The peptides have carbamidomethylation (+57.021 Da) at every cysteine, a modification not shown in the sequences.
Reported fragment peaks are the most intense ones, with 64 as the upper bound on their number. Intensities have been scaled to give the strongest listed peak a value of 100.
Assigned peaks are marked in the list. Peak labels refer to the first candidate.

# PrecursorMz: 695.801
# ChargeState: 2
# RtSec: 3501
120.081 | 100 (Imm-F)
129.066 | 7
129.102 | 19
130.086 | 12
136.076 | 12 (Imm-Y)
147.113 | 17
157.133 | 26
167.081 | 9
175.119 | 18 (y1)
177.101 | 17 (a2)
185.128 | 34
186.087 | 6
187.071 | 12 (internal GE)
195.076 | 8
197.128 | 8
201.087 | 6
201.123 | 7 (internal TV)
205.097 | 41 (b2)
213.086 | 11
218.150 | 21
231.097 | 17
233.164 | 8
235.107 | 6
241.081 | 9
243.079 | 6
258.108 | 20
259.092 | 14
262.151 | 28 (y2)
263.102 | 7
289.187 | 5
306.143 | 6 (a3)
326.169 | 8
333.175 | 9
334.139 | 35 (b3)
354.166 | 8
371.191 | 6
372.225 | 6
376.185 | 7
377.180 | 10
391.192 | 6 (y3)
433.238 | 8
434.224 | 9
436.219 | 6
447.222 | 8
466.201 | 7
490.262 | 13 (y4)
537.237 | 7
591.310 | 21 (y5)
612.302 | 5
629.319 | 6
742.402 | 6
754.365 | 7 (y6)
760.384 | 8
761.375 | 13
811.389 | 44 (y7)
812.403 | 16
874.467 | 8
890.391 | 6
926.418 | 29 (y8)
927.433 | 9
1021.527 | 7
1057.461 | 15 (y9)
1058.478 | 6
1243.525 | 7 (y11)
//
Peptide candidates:
1. FGEMDGYTVESR	99%
Modified residues: none
Formula: C59H87N15O22S
Bond coverage: 11 of 11
Source protein: Probable ATP-binding protein YbiT (PMI1257, B4ETY7)
Protein positions: 123-134
Species: Proteus mirabilis
Measured neutral mass: 1389.587 Da

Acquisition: The study covers Candida albicans and Proteus mirabilis HI4320. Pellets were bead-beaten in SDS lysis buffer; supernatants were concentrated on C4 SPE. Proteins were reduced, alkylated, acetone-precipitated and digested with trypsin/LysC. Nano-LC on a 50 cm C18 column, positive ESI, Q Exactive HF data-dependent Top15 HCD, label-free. Sample conditions: strain: HI4320; medium: KBM cell culture medium; treatment: none (unconditioned medium); time: 5 h. Proteins were cut into peptides with trypsin. Acquisition instrument: Q Exactive HF.